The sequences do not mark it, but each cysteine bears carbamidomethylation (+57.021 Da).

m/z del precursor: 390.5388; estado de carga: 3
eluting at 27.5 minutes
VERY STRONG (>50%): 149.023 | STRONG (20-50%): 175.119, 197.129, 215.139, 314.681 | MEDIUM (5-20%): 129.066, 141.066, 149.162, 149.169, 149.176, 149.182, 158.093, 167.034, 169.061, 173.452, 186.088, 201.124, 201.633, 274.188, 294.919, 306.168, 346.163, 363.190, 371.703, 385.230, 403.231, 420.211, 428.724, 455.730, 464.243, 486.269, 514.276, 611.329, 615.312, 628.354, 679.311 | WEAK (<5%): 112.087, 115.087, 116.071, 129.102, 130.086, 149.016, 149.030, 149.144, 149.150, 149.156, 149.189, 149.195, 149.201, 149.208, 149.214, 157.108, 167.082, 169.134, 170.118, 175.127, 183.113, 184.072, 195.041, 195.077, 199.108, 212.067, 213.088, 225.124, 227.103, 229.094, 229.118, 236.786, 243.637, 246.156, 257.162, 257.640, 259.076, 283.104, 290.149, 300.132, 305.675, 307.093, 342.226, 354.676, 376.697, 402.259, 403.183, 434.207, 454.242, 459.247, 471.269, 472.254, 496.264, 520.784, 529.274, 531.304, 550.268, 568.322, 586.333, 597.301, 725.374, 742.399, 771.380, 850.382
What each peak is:
* 175.119 = y1 +R
* 402.259 = y3 +AR
* 201.633 = y3²⁺
* 531.304 = y4 +E
* 628.354 = y5 +P
* 314.681 = y5²⁺
* 742.399 = y6 +N
* 371.703 = y6²⁺
* 428.724 = y7²⁺ +N
* 464.243 = y8²⁺ +A
* 520.784 = y9²⁺ +I
* 157.108 = y1-H2O
* 158.093 = y1-NH3
* 385.230 = y3-NH3
* 514.276 = y4-NH3
* 257.640 = y4-NH3²⁺
* 611.329 = y5-NH3
* 305.675 = y5-H2O²⁺
* 306.168 = y5-NH3²⁺
* 725.374 = y6-NH3
* 363.190 = y6-NH3²⁺
* 420.211 = y7-NH3²⁺
* 455.730 = y8-NH3²⁺
* 225.124 = b2-H2O
* 215.139 = a2
* 300.132 = ANN internal
* 454.242 = PEAR internal
* 112.087 = immonium R-NH3
Possible sequences:
* EIANNPEARR, 99%
Molecular formula: C47H80N18O17
Theoretical neutral mass: 1168.5949 Da
Mass error: -0.3 ppm
Matched intensity: 33%
Backbone bonds with an ion: 8 of 9
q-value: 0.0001
Order taken from the database: A8-R9

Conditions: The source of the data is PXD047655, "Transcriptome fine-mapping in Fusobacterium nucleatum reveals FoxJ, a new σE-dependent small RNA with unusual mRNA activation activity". This sample is of Fusobacterium nucleatum subsp. nucleatum ATCC 23726 origin. The sample: strain: ATCC 23726; material: cells; genome: NZ_CP028109.1. The enzyme used for digestion was trypsin. Setup: Orbitrap Fusion, HCD.